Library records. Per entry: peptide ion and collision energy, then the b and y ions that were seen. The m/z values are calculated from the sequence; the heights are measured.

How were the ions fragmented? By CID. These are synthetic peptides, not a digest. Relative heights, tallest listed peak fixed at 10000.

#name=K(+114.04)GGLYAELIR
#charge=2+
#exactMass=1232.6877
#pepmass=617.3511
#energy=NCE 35
peak_mz|Abundance|label
764.430|10000|y6
934.536|6201|y8
601.367|6001|y5
470.272|4500|b4
530.330|3000|y4
991.557|3000|y9
633.336|2600|b5
401.287|2400|y3
1059.583|2000|b9
300.167|1700|b2
704.373|1700|b6
833.415|1700|b7
877.514|1700|y7
288.203|1500|y2
946.499|1300|b8
357.188|900|b3
417.211|500|b7(2+)
175.119|200|y1
301.187|200|y5(2+)

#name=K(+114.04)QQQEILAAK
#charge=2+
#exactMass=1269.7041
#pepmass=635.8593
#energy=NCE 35
peak_mz|Abundance|label
900.515|10000|y8
627.321|7002|b4
402.271|3799|y4
982.532|3701|b7
772.456|3501|y7
289.187|3401|y3
1053.569|3301|b8
371.204|2800|b2
499.262|2700|b3
515.355|2700|y5
869.448|2400|b6
1124.606|2400|b9
218.150|1801|y2
756.363|1500|b5
644.398|1400|y6
1028.573|1200|y9
527.288|1100|b8(2+)
562.807|1000|b9(2+)
435.227|600|b6(2+)
491.769|600|b7(2+)
450.761|100|y8(2+)

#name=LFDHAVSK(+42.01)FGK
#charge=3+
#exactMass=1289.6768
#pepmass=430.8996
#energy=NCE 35
peak_mz|Abundance|label
515.769|10000|y9(2+)
589.304|7998|y10(2+)
608.340|2800|y5
261.160|900|b2
342.179|800|b6(2+)
351.203|800|y3
458.256|600|y8(2+)
707.409|500|y6
304.674|400|y5(2+)
521.308|400|y4
292.645|300|b5(2+)
389.727|300|y7(2+)
470.748|300|b8(2+)
513.246|300|b4
584.283|300|b5
683.351|300|b6
778.446|300|y7
147.113|200|y1
204.134|200|y2
257.126|200|b4(2+)
354.208|200|y6(2+)
572.793|100|b10(2+)

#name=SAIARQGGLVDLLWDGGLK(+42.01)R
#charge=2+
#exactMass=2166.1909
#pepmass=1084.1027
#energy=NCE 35
peak_mz|Abundance|label
572.352|10000|y5
1595.854|8799|b15
1068.580|8501|b11
1099.626|6401|y9
953.553|800|b10
1214.653|800|y10
873.458|600|y7
687.378|500|y6
986.542|500|y8
997.047|500|b19(2+)
1294.748|500|b13
1480.827|500|b14
1181.664|400|b12
1313.721|400|y11
1483.827|400|y13
1540.848|400|y14
1652.875|400|b16
1993.087|400|b19
499.299|300|b5
948.526|300|y17(2+)
1040.587|300|y19(2+)
854.484|200|b9
855.452|200|b17(2+)
913.008|200|y16(2+)
1005.068|200|y18(2+)
1668.907|200|y15
1822.981|200|b18
515.330|100|y4
627.357|100|b6
684.379|100|b7
741.400|100|b8
1426.805|100|y12

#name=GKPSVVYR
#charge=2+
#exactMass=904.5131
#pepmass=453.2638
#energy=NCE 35
peak_mz|Abundance|label
720.404|10000|y6
360.706|4800|y6(2+)
186.124|3000|b2
437.251|400|y3
623.351|400|y5
536.319|300|y4
175.119|100|y1
338.182|100|y2
424.753|100|y7(2+)

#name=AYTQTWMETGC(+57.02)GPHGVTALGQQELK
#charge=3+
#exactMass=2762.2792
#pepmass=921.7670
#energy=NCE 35
peak_mz|Abundance|label
1006.980|10000|y19(2+)
1100.020|7500|y20(2+)
1150.544|5801|y21(2+)
876.939|4399|y17(2+)
941.460|4199|y18(2+)
826.415|3401|y16(2+)
1265.097|1801|y23(2+)
717.889|1400|y14(2+)
1214.573|1200|y22(2+)
751.341|1000|b6
888.877|900|b16(2+)
702.378|800|y6
839.343|800|b15(2+)
987.547|800|y9
797.904|700|y15(2+)
810.832|700|b14(2+)
882.381|700|b7
886.499|700|y8
565.262|500|b5
815.462|500|y7
1329.524|500|b11
689.378|400|y13(2+)
1011.424|400|b8
1031.462|400|b19(2+)
1112.472|400|b9
1124.001|300|b21(2+)
1143.637|300|y11
1309.094|300|b24(2+)
336.155|200|b3
640.852|200|y12(2+)
645.357|200|y5
1169.493|200|b10
1188.031|200|b22(2+)
464.214|100|b4
494.277|100|y9(2+)
939.401|100|b17(2+)
1252.552|100|b23(2+)
1386.545|100|b12

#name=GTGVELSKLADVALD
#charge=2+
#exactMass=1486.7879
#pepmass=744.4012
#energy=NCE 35
peak_mz|Abundance|label
677.882|10000|b14(2+)
621.340|7598|b13(2+)
1170.636|6602|b12
956.541|4900|b10
1241.674|3401|b13
1071.568|1801|b11
318.166|1400|y3
532.261|1400|y5
585.822|1400|b12(2+)
716.383|1300|y7
885.504|1300|b9
772.420|1100|b8
931.509|1100|y9
247.129|800|y2
603.298|800|y6
557.293|700|b6
844.477|700|y8
1173.636|700|y11
1044.594|600|y10
417.234|500|y4
715.891|500|y14(2+)
644.325|400|b7
536.288|300|b11(2+)
315.166|200|b4
444.209|200|b5

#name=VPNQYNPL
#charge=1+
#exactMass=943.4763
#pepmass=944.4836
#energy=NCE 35
peak_mz|Abundance|label
716.336|10000|b6
602.293|1600|b5
845.415|800|y7
439.230|600|b4
813.389|500|b7
634.320|200|y5
748.362|200|y6

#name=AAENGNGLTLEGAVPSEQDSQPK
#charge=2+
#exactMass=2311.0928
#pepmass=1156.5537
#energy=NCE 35
peak_mz|Abundance|label
1015.469|10000|y9
1297.638|2900|b14
1242.596|1801|y12
1114.537|1500|y10
1371.639|1000|y13
1585.770|1000|y15
1484.723|600|y14
1070.511|500|b11
941.469|300|b10
1127.533|300|b12
1185.575|300|y11
1198.570|300|b13
1755.876|300|y17
1020.995|200|y20(2+)
702.342|100|y6
828.385|100|b9
831.384|100|y7
918.416|100|y8
1085.517|100|y21(2+)
1610.766|100|b17
1853.851|100|b19